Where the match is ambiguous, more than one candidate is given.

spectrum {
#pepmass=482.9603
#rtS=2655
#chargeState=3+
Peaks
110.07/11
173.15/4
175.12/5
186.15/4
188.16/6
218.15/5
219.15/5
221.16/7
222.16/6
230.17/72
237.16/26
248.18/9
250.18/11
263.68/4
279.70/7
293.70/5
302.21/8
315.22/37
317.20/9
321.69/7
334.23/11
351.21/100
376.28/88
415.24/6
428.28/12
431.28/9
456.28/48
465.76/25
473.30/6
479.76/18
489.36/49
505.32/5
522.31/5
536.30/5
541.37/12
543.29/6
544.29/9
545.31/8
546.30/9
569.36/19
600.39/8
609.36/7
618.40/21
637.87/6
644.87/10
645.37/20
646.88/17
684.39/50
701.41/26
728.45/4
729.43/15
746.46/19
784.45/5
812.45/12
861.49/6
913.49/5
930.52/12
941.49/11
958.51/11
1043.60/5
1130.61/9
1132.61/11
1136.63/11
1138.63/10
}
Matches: {"[TMT6plex]-SRLDQELK[TMT6plex]": 0.99}
Elemental formula: C57[13C]8H113N15[15N]2O19; Theoretical neutral mass: 1445.8608 Da; Bonds covered: 7 of 7; Residues whose order the peaks leave open: none
Ions assigned: 376.28 y1 +K[TMT6plex] | 489.36 y2 +L | 618.40 y3 +E | 746.46 y4 +Q | 861.49 y5 +D | 317.20 b1 +[TMT6plex]-S | 473.30 b2 +R | 237.16 b2++ | 293.70 b3++ +L | 701.41 b4 +D | 351.21 b4++ | 415.24 b5++ +Q | 958.51 b6 +E | 479.76 b6++ | 536.30 b7++ +L | 600.39 y3-H2O | 728.45 y4-H2O | 729.43 y4-NH3 | 456.28 b2-NH3 | 569.36 b3-NH3 | 684.39 b4-NH3 | 812.45 b5-NH3 | 941.49 b6-NH3 | 930.52 a6 | 230.17 cleaved tag

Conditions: Sample from Mus musculus. Sample conditions: strain: C57BL/6J background; material: hippocampus; time: postnatal day 20; extract: total proteome (phospho-enrichment flow-through), high-pH reversed-phase fraction; tmt mix: 5 control and 5 Ndr1/2 double knockout hippocampi; fraction: high-pH fraction 4. Protease: trypsin. The measurements used Orbitrap Eclipse as the mass spectrometer and HCD for fragmentation.